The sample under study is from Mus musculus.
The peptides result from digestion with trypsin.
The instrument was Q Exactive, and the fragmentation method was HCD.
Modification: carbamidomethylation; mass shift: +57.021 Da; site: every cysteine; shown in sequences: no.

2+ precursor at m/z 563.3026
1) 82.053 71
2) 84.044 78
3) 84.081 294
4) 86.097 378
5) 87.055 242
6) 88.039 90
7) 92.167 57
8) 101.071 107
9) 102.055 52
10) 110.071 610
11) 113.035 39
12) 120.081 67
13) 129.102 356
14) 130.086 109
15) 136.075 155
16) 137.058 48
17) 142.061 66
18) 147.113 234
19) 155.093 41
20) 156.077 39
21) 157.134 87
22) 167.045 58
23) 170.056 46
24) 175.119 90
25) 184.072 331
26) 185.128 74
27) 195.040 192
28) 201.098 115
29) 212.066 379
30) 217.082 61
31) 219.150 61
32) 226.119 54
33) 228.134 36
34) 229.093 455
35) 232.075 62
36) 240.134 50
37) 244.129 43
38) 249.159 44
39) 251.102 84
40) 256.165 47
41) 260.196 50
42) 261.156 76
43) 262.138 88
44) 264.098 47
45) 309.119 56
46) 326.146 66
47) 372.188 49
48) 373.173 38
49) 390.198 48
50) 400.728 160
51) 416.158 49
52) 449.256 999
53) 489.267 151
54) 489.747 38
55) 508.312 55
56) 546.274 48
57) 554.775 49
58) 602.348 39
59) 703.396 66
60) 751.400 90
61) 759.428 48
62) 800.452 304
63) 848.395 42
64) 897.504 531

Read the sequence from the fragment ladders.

At charge 2+, a precursor m/z of 563.3026 gives a neutral mass of 1124.591 Da.

y series, reading in from the C-terminus, initial value water plus a proton (19.018):
y1 147.113: +128.095 = K
y2 262.138: +115.025 = D
y3 390.198: +128.060 = Q
y4 489.267: +99.069 = V
y5 602.348: +113.081 = L/I
y6 703.396: +101.048 = T
y7 800.452: +97.056 = P
y8 897.504: +97.052 = P
What remains between the final y ion and the whole peptide (MH+)? 228.09 = perhaps D + L/I, or E + V, or M + P, or N + N (order unknown)

b series, read from the N-terminus, starting from a proton (1.007):
b2 229.093: +228.086 = perhaps M + P, or N + N (order unknown)
b3 326.146: +97.053 = P

Together the steps give (228.086 Da)PPTLVQDK, with each open stretch written as its mass. L = Leu or Ile.

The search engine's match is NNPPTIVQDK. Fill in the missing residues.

- NN: calculated 228.086, observed 228.086
The peptide's calculated mass is 1124.583 Da.

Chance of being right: 99%
Peak annotations: y1 = 147.113, y2 = 262.138, y3 = 390.198, y4 = 489.267, y5 = 602.348, y6 = 703.396, y7 = 800.452, y7(2+) = 400.728, y8 = 897.504, y8(2+) = 449.256, b2 = 229.093, b3 = 326.146, y1-18 = 129.102, y1-17 = 130.086, y2-18 = 244.129, y3-18 = 372.188, y3-17 = 373.173, b2-17 = 212.066, b3-17 = 309.119, a1 = 87.055, a2 = 201.098, int VQ = 228.134, int PPTIV = 508.312, imm(Q-17) = 84.044, imm(K-17) = 84.081, imm(L/I) = 86.097, imm(D) = 88.039, imm(Q) = 101.071